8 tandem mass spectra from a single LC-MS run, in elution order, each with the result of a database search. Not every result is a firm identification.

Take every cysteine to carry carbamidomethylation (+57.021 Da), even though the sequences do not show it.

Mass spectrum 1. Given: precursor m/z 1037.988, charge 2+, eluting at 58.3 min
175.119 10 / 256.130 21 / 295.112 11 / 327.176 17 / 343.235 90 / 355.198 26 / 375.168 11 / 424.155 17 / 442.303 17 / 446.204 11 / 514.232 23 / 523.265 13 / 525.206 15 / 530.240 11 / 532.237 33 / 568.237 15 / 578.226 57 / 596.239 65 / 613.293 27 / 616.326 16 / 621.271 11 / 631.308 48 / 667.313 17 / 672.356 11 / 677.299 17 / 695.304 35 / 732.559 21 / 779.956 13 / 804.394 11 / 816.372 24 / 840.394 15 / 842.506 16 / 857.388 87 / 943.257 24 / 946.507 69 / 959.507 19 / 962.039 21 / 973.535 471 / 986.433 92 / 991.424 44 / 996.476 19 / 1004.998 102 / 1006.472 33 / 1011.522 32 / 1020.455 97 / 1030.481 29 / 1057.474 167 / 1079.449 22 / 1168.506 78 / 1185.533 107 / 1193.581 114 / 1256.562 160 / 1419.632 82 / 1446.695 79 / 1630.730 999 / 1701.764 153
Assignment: TATVAPNYAQAEGNYGYQR at M+1
ID confidence: confident, 99%
Molecular formula: C90H132N26O31
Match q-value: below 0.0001
Measured neutral mass: 2073.961 Da (M+1 peak)
Order taken from the database: T1-V4, P6-N7, G13-Y15, G16-Q18
Peak annotations:
- y(1), 175.119
- y(4), 523.265
- y(7), 857.388
- y(8), 986.433
- y(9), 1057.474
- y(10), 1185.533
- y(11), 1256.562
- y(12), 1419.632
- y(14), 1630.730
- y(15), 1701.764
- y(10)-NH3, 1168.506
- b(3)-H2O, 256.130
- b(4)-H2O, 355.198
- int PNY, 375.168
- int APNY, 446.204

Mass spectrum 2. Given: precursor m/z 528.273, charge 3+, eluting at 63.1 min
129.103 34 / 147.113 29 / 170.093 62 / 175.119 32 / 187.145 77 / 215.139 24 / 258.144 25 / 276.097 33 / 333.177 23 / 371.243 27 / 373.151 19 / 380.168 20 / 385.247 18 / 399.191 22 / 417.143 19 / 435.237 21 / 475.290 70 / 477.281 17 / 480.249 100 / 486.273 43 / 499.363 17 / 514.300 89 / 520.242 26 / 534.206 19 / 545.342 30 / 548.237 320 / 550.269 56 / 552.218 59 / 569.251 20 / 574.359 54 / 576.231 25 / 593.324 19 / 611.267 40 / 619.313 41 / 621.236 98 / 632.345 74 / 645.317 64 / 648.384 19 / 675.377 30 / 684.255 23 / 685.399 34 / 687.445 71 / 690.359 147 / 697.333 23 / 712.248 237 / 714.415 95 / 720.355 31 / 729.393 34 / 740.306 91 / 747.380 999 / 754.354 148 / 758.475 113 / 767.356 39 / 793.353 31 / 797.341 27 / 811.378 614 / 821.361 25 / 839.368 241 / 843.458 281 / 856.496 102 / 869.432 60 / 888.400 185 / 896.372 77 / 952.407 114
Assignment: HGANN[+0.9840]GCIALVTVQK
ID confidence: probable, 85%
Molecular formula: C66H111N21O22S
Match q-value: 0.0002
Measured neutral mass: 1581.797 Da
Order taken from the database: H1-N4, N5-G6, T12-Q14
Peak annotations:
- y(1), 147.113
- y(4), 475.290
- y(5), 574.359
- y(6), 687.445
- y(7), 758.475
- b(4), 380.168
- b(6), 552.218
- b(7), 712.248
- b(9), 896.372
- y(1)-H2O, 129.103
- y(2)-NH3, 258.144
- y(11)-H2O(2+), 593.324
- b(6)-H2O, 534.206
- a(7), 684.255

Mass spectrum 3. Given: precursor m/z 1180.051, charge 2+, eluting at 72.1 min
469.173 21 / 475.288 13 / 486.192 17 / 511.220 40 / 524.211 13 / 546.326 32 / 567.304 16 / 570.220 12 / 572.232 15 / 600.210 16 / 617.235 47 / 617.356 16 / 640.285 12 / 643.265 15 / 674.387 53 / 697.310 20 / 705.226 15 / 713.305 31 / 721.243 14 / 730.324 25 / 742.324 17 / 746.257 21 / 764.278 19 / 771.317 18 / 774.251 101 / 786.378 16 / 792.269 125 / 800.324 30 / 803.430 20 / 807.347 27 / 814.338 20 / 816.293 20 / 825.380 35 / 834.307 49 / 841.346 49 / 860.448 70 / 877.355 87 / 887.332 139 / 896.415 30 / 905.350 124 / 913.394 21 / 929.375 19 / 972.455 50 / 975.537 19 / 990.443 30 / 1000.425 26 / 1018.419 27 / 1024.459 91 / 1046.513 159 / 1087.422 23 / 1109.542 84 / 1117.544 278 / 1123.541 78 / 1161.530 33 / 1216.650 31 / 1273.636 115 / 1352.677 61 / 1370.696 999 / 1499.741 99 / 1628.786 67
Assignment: GGDAGQMLEEPGVAGEGEGAAQVTK at M+1
ID confidence: confident, 99%
Molecular formula: C96H156N28O39S
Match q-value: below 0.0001
Measured neutral mass: 2358.087 Da (M+1 peak)
Order taken from the database: G1-Q6, G12-V13, G15-E16, Q22-K25
Peak annotations:
- y(4), 475.288
- y(5), 546.326
- y(6), 617.356
- y(7), 674.387
- y(8), 803.430
- y(9), 860.448
- y(11), 1046.513
- y(12), 1117.544
- y(14), 1273.636
- y(15), 1370.696
- y(16), 1499.741
- y(17), 1628.786
- b(6), 486.192
- b(7), 617.235
- b(8), 730.324
- y(10)-NH3, 972.455
- y(15)-H2O, 1352.677
- b(6)-NH3, 469.173
- b(7)-NH3, 600.210
- b(8)-NH3, 713.305
- b(9)-H2O, 841.346

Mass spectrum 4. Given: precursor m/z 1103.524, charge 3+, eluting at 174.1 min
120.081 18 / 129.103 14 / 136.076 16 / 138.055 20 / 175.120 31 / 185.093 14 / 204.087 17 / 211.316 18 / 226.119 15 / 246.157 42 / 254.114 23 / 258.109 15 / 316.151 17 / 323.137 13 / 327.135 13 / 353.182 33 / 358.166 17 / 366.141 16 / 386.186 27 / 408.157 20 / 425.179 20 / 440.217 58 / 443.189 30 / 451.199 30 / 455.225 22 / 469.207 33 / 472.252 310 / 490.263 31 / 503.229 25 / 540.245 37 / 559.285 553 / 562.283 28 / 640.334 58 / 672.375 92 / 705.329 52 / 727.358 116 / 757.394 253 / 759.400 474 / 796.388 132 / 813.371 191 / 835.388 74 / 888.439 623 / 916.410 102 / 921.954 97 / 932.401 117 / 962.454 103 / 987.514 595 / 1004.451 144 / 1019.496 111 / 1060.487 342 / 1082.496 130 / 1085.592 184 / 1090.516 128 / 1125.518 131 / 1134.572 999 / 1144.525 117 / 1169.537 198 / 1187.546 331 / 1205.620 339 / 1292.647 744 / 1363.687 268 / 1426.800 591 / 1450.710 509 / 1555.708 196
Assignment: QASSSPPSASSLSPSSPSSGASASAFVESLSPEAR at M+1
ID confidence: probable, 90%
Molecular formula: C137H219N39O56
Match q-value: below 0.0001
Measured neutral mass: 3307.550 Da (M+1 peak)
Order taken from the database: Q1-A9, S10-S13, P14-P17, S18-A21, P32-E33
Peak annotations:
- y(1), 175.120
- y(2), 246.157
- y(4), 472.252
- y(5), 559.285
- y(6), 672.375
- y(7), 759.400
- y(8), 888.439
- y(9), 987.514
- y(10), 1134.572
- y(11), 1205.620
- y(12), 1292.647
- y(13), 1363.687
- y(14), 1450.710
- b(9), 813.371
- b(13), 1187.546
- b(17), 1555.708
- y(3)-NH3, 358.166
- y(4)-NH3, 455.225
- b(5)-H2O, 443.189
- b(6)-H2O, 540.245
- b(12)-H2O, 1082.496
- b(13)-H2O, 1169.537
- int SP, 185.093
- int VES, 316.151
- int PPSA, 353.182
- int PPSAS, 440.217
- imm(F), 120.081

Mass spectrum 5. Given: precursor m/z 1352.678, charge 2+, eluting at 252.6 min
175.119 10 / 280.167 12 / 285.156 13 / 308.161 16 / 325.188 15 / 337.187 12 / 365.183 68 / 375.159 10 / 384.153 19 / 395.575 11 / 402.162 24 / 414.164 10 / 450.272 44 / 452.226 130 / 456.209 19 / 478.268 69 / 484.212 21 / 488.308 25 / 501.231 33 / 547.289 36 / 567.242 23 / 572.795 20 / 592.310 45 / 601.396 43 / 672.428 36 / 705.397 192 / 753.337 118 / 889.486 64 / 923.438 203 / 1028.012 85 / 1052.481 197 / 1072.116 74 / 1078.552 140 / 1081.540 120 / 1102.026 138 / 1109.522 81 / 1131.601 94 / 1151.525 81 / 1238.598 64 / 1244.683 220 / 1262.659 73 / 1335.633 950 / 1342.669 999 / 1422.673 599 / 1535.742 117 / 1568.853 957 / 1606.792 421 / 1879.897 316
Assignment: QPVGLNLTTGDALSPSVEGIWDNYR at M+2
ID confidence: confident, 98%
Molecular formula: C119H184N32O40
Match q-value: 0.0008
Measured neutral mass: 2703.341 Da (M+2 peak)
Order taken from the database: Q1-V3, G4-T8, T9-D11, S16-V17, G19-I20, W21-D22, N23-Y24
Peak annotations:
- y(1), 175.119
- y(3), 452.226
- y(5), 753.337
- y(7), 923.438
- y(8), 1052.481
- y(10), 1238.598
- y(11), 1335.633
- y(12), 1422.673
- y(13), 1535.742
- y(14), 1606.792
- y(17), 1879.897
- b(3), 325.188
- b(3)-NH3, 308.161
- b(4)-NH3, 365.183
- b(5)-NH3, 478.268
- b(6)-NH3, 592.310
- b(7)-NH3, 705.397
- b(11)-H2O, 1078.552
- b(13)-H2O, 1262.659
- p-H2O(2+), 1342.669
- int GLN, 285.156

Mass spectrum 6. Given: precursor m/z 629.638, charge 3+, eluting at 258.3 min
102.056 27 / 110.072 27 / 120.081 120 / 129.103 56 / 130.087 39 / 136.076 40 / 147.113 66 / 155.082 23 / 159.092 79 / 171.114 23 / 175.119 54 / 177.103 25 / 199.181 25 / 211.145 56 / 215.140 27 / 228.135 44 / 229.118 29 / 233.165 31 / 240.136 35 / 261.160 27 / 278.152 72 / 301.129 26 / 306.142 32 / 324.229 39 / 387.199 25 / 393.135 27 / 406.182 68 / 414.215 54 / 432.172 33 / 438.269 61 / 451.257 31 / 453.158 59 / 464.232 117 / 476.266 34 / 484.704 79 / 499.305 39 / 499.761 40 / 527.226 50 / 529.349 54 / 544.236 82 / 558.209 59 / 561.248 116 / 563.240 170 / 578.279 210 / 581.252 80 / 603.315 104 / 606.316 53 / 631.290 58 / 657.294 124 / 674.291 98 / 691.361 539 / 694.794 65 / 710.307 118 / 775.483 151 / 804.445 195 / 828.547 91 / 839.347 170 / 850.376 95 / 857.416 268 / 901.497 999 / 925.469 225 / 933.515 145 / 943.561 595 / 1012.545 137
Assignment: EAVEKEFEPLLNWMK with an aluminium ion in place of three protons (+23.958 Da); the site is not settled
ID confidence: probable, 90%
Measured neutral mass: 1885.892 Da
Peak annotations:
- y(1), 147.113
- y(2), 278.152
- y(3), 464.232
- y(4), 578.279
- y(5), 691.361
- y(6), 804.445
- y(7), 901.497
- y(7)(2+), 451.257
- b(4), 453.158
- b(5), 581.252
- y(1)-H2O, 129.103
- y(1)-NH3, 130.087
- y(4)-NH3, 561.248
- y(8)-H2O, 1012.545
- b(5)-H2O, 563.240
- b(7)-H2O, 839.347
- b(8)-H2O(2+), 484.704
- a(1), 102.056
- int AV, 171.114
- int PL, 211.145
- int LN, 228.135
- int NW, 301.129
- int PLL, 324.229
- int LNW, 414.215
- int NWM, 432.172
- int PLLN, 438.269
- imm(F), 120.081
- imm(W), 159.092

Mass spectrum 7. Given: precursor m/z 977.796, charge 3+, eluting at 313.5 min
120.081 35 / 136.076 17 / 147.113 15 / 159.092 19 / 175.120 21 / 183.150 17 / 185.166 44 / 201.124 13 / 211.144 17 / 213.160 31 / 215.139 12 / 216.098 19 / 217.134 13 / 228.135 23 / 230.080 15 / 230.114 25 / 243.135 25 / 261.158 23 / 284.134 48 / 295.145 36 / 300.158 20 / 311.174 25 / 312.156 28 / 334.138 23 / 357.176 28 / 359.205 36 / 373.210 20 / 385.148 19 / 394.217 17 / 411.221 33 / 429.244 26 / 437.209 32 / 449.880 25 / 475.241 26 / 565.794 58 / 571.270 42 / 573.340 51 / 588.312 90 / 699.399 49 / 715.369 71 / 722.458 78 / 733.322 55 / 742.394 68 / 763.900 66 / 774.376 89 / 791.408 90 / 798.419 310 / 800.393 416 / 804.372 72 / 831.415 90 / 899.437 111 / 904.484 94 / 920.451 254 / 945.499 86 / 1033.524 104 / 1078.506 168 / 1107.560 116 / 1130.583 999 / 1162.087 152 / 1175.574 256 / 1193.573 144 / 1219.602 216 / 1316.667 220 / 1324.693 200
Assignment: FGEENIEVYHSYFWPLEW[+31.9898]TIPSR
ID confidence: possible, 40%
Measured neutral mass: 2930.366 Da
Peak annotations:
- y(1), 175.120
- y(3), 359.205
- y(5), 573.340
- y(6), 791.408
- y(7), 920.451
- y(8), 1033.524
- y(9), 1130.583
- y(9)(2+), 565.794
- y(10), 1316.667
- b(3), 334.138
- y(4)-NH3(2+), 228.135
- y(6)-NH3, 774.376
- int ENI, 357.176
- imm(F), 120.081
- imm(Y), 136.076
- imm(W), 159.092

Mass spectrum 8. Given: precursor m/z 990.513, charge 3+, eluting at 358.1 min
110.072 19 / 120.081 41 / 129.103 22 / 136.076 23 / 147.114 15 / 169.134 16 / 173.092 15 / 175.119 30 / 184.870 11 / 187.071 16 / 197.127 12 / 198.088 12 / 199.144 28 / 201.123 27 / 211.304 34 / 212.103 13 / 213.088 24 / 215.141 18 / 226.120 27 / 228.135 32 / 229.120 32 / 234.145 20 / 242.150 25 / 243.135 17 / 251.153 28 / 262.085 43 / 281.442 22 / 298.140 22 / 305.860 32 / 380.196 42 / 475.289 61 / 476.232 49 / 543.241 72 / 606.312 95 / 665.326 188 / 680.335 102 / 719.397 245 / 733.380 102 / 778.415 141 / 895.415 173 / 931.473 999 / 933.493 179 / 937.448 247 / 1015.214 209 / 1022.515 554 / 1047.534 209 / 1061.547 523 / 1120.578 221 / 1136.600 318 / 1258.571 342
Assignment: GIDIHELPFLIM[+15.9949]TTLPDDPDLFFHR at M+1
ID confidence: probable, 90%
Molecular formula: C138H206N32O39S
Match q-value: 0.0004
Measured neutral mass: 2968.517 Da (M+1 peak)
Order taken from the database: G1-E6, L10-L15, P16-D18, P19-D20, F22-H24
Peak annotations:
- y(1), 175.119
- y(4), 606.312
- y(5), 719.397
- y(7), 931.473
- y(10), 1258.571
- y(17)(2+), 1047.534
- b(6), 665.326
- b(7), 778.415
- b(9), 1022.515
- int TL-H2O, 197.127
- int ID-CO, 201.123
- int PD, 213.088
- int TL, 215.141
- int ID, 229.120
- int EL, 243.135
- imm(H), 110.072
- imm(F), 120.081

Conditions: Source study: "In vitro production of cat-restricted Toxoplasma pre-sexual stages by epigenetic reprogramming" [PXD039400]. The study's record names Homo sapiens and Toxoplasma gondii RH. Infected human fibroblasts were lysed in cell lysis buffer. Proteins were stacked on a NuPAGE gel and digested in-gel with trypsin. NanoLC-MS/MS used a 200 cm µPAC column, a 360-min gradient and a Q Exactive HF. Peptides were produced with trypsin as the protease. These spectra were measured on Q Exactive HF.